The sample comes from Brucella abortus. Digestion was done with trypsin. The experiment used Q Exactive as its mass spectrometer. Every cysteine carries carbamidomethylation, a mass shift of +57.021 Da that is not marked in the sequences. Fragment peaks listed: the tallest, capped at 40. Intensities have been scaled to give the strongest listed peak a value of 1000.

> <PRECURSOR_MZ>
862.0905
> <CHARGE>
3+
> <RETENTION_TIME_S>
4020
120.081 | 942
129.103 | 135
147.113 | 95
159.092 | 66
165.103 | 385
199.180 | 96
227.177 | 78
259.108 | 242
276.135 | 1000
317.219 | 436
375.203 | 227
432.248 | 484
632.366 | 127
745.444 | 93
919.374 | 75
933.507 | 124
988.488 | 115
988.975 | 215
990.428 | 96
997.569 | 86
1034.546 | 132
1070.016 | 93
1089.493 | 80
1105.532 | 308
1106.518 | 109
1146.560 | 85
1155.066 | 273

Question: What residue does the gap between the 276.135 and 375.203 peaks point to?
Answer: The distance between the peaks is 99.068, which fits the residue mass of valine (V), 99.068.

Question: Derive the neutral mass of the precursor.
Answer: 2583.250 Da, i.e. (m/z − 1.00728) × 3.

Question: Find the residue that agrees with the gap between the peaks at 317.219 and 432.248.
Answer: The distance between the peaks is 115.029, which fits the residue mass of asparagine (N) with deamidation, 115.027.

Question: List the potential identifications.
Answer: FQVAYGDRPTNDWTGMLSIN(deam)GLK, probability 99%

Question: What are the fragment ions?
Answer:
276.135 → b2
120.081 → imm(F)
432.248 → y4
317.219 → y3
1105.532 → y20 2+
1155.066 → y21 2+
259.108 → b2-NH3
375.203 → b3
129.103 → y1-H2O
1034.546 → y10
632.366 → y6
933.507 → y9
988.488 → y18 2+
147.113 → y1
1070.016 → y19 2+
745.444 → y7
1146.560 → y21-NH3 2+
159.092 → imm(W)

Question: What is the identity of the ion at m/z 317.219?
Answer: Peak at m/z 317.219, assigned y3: the last 3 residues (GLK), charge 1+.

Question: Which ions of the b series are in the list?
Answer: b2 and b3.